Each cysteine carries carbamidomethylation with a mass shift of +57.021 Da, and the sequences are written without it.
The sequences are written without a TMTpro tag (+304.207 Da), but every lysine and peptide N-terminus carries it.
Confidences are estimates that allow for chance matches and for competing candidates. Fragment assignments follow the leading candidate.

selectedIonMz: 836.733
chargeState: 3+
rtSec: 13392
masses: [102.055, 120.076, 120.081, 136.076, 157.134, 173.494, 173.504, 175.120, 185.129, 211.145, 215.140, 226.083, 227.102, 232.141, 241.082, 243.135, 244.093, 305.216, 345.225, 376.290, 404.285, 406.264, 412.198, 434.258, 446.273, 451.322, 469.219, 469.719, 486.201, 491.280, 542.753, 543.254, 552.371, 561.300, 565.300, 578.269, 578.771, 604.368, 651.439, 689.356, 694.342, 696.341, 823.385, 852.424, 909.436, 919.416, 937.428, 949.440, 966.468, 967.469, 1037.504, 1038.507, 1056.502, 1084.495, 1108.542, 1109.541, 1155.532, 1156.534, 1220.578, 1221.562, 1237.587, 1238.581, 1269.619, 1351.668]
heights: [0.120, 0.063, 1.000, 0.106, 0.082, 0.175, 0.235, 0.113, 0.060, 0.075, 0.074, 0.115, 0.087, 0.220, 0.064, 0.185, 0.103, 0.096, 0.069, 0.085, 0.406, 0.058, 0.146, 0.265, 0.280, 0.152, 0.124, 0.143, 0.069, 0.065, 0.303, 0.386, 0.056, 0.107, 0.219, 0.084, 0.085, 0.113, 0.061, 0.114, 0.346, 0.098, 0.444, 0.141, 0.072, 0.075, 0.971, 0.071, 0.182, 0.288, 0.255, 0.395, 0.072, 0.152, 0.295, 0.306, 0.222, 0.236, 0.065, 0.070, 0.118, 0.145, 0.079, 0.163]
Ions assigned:
  175.120 y1 +R
  232.141 y2 +G
  694.342 b4
  1084.495 b7 +GWM[Oxidation]
  1155.532 b8 +A
  1056.502 a7
  305.216 intact tag
  1156.534 b8 isotope
Sequence: GTCAGWM[Oxidation]AGIPGHPGHNGTPGR
Reliability: low, 60%
Precursor neutral mass: 2507.177 Da
Looks chimeric with: EMEENFALEAANYQDTIGR, 3+, precursor 835.73. Ions: y3 345.225, y4 446.273, y5 561.300, b2 565.300, y6 689.356, b4 823.385, y7 852.424, b5 937.428, y8 966.468, y9 1037.504, y10 1108.542, y11 1237.587

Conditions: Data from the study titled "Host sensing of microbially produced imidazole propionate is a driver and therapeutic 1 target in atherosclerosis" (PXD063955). The sample derives from Mus musculus. The protease used was trypsin. MS2 spectra: HCD, acquired on Orbitrap Fusion.